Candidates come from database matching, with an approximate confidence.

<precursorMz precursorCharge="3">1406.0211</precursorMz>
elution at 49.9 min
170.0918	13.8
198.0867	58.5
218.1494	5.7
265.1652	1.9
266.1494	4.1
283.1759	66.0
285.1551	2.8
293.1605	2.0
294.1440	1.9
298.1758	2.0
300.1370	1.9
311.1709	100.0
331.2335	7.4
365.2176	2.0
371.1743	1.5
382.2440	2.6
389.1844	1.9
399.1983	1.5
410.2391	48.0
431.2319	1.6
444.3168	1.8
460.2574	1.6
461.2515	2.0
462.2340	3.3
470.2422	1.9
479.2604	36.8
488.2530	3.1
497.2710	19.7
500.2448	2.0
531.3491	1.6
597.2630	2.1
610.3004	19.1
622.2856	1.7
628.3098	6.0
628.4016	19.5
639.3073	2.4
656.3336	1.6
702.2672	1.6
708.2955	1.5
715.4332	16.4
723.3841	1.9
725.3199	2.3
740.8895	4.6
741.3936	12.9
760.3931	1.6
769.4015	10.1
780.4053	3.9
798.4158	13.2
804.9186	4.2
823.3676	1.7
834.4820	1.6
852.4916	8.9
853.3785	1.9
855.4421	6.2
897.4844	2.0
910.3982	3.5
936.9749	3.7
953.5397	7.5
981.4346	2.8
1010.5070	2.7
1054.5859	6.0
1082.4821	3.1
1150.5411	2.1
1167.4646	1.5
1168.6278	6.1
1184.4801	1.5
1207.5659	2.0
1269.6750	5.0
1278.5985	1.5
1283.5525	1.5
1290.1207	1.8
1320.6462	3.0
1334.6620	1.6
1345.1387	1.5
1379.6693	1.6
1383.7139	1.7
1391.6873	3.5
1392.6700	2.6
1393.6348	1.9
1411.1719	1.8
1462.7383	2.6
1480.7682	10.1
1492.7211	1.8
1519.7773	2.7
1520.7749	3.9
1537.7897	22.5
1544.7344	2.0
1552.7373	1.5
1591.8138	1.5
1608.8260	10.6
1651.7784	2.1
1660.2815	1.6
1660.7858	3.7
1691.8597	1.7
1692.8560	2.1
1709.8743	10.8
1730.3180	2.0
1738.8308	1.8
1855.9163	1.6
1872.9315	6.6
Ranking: {"[Delta:H(2)C(2)]-NGLVSMLGVTNGNLNQSNEEVFYTAGPNTNTTHSPSILAK": "probable, 90%"}
Modified residues: an acetaldehyde adduct on the N-terminus
Precursor mass error: -3.0 ppm
Observed mass: 4215.041 Da
Residues the ladder does not order: N1-G2, T10-N11, G12-V21, A39-K40
Peak assignments: a2 at 170.0918 | b2 at 198.0867 | y2 at 218.1494 | a3 at 283.1759 | int(GNL) at 285.1551 | b3-H2O at 293.1605 | b3-NH3 at 294.1440 | int(PSI) at 298.1758 | b3 at 311.1709 | y3 at 331.2335 | a4 at 382.2440 | int(SMLG) at 389.1844 | int(NGNL) at 399.1983 | b4 at 410.2391 | int(LVSM) at 431.2319 | y4 at 444.3168 | b5-H2O at 479.2604 | b5 at 497.2710 | y5 at 531.3491 | b6-H2O at 610.3004 | b6 at 628.3098 | y6 at 628.4016 | y7 at 715.4332 | b7-H2O at 723.3841 | y14 2+ at 740.8895 | b7 at 741.3936 | y15-H2O 2+ at 760.3931 | y15 2+ at 769.4015 | b8-H2O at 780.4053 | b8 at 798.4158 | y16 2+ at 804.9186 | y8-H2O at 834.4820 | y8 at 852.4916 | y17 2+ at 855.4421 | b9 at 897.4844 | y18 2+ at 936.9749 | y9 at 953.5397 | y19 2+ at 1010.5070 | y10 at 1054.5859 | y11 at 1168.6278 | y12 at 1269.6750 | y25-NH3 2+ at 1345.1387 | y13 at 1383.7139 | y14 at 1480.7682 | y15-H2O at 1519.7773 | y15-NH3 at 1520.7749 | y15 at 1537.7897 | y29 2+ at 1552.7373 | y16-NH3 at 1591.8138 | y16 at 1608.8260 | y31-NH3 2+ at 1651.7784 | y31 2+ at 1660.2815 | y31 2+ iso1 at 1660.7858 | y17-H2O at 1691.8597 | y17-NH3 at 1692.8560 | y17 at 1709.8743 | y18-NH3 at 1855.9163 | y18 at 1872.9315

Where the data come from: Organism of origin: Flavobacterium johnsoniae UW101. Experimental condition: strain: UW101; extract: SDS-PAGE gel bands, trypsin digest. The protease here was trypsin. The instrument in this experiment was Orbitrap Fusion Lumos.